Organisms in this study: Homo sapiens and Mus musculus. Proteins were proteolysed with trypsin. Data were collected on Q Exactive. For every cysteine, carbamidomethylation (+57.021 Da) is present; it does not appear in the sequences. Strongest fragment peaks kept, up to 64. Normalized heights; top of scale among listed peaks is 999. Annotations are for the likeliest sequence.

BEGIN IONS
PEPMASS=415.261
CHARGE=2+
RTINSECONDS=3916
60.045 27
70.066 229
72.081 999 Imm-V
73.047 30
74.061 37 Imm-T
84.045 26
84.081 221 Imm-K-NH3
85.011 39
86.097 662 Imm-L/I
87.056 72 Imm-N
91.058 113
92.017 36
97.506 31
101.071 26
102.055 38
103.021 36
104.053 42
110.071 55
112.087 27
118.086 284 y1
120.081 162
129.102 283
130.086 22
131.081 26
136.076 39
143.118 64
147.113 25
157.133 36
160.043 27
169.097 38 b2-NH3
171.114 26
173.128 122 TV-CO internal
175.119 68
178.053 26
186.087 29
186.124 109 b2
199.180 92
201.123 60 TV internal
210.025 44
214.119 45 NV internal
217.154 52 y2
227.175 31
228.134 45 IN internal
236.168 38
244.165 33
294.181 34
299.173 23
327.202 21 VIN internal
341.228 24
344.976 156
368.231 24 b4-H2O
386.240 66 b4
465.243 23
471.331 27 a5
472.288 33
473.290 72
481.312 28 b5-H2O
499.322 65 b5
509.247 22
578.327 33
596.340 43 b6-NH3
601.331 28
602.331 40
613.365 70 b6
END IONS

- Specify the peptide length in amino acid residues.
  Its length is 8 residues.

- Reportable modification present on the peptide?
  No.

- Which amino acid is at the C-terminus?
  Valine, symbol V.

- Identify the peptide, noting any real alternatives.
    GKTVINVV	99%

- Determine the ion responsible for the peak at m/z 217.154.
  Ion: y2. m/z: 217.154. Corresponds to the last 2 residues (VV), charge 1+.

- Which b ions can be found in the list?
  b2, b4, b5 and b6.